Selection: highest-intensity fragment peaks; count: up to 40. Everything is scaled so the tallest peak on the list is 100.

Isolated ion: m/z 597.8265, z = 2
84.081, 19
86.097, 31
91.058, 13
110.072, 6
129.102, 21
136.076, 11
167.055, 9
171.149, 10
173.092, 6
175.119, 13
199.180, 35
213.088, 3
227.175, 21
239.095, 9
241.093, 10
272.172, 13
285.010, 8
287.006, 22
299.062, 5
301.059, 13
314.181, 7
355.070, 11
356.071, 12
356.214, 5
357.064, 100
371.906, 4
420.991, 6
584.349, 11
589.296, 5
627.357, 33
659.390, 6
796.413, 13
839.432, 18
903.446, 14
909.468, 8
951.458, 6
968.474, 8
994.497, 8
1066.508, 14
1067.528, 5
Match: LIEPDPSK[+43.0058]PR
ID confidence: 90%
Modifications: carbamylation on K8
Molecular formula: C52H87N15O17
Monoisotopic mass: 1193.6404 Da
Error: -1.7 ppm
Matched intensity: 33%
Bonds covered: 5 of 9
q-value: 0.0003
Observed mass: 1193.638 Da
Stretches of unproven order: P4-D5, P6-K8
Peak labels: 86.097 Imm-L/I; 175.119 y1; 199.180 a2; 227.175 b2; 272.172 y2; 314.181 y5²⁺; 356.214 b3; 627.357 y5; 839.432 y7; 951.458 y8-NH3; 968.474 y8

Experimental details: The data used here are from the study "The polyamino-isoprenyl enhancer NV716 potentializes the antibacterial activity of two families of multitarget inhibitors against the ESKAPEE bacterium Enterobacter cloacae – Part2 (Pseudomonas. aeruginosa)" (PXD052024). The sample comes from Pseudomonas aeruginosa BWHPSA046. The sample: strain: PAO1; material: total cell lysate; extract: streptavidin enrichment of desthiobiotin-clicked proteins. Digestion protease: trypsin. Analysis was carried out on Q Exactive Plus. Fragments with a clear isotope pattern were recalculated as singly charged ions.